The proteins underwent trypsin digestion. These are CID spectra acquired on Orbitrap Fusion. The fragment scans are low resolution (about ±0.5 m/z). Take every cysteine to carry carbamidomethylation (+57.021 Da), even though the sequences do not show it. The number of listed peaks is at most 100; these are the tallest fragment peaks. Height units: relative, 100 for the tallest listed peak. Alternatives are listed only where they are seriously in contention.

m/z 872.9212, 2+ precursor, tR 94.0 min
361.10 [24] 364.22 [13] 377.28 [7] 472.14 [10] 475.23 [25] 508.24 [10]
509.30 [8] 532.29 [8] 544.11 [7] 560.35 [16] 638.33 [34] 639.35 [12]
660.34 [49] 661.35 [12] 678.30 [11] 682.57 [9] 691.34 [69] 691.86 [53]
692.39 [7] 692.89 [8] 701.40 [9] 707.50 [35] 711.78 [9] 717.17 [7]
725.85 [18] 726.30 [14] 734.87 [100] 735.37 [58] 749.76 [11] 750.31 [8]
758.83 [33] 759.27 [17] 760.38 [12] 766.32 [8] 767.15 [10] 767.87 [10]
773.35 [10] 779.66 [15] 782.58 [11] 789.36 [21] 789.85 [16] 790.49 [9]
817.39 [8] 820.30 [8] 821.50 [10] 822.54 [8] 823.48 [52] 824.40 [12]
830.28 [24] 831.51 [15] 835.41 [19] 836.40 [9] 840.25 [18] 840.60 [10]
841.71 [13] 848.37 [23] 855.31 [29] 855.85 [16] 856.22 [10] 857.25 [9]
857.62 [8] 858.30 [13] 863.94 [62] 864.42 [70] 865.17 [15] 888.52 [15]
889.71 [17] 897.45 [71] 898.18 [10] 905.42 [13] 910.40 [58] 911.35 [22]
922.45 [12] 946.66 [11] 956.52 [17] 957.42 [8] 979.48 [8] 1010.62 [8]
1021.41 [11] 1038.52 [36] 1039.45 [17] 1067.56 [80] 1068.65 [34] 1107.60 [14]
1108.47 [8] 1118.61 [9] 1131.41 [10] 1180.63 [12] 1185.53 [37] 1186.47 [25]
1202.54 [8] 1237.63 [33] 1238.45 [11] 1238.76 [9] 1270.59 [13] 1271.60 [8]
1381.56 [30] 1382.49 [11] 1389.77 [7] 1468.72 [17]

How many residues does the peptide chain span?
14 amino acid residues.

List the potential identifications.
- LYSPVFQSGQYNWR	0.99

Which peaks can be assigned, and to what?
361.10 y2 | 364.22 b3 | 475.23 y3 | 532.29 a5 | 560.35 b5 | 638.33 y4 | 639.35 y4 isotope | 691.34 y11 2+ | 707.50 b6 | 734.87 y12 2+ | 766.32 y5 | 817.39 b7-H2O | 823.48 y6 | 824.40 y6 isotope | 835.41 b7 | 836.40 b7 isotope | 863.94 precursor-H2O 2+ | 905.42 b8-NH3 | 910.40 y7 | 911.35 y7 isotope | 922.45 b8 | 979.48 b9 | 1021.41 y8-NH3 | 1038.52 y8 | 1039.45 y8 isotope | 1107.60 b10 | 1108.47 b10 isotope | 1185.53 y9 | 1186.47 y9 isotope | 1270.59 b11 | 1271.60 b11 isotope | 1381.56 y11 | 1382.49 y11 isotope | 1468.72 y12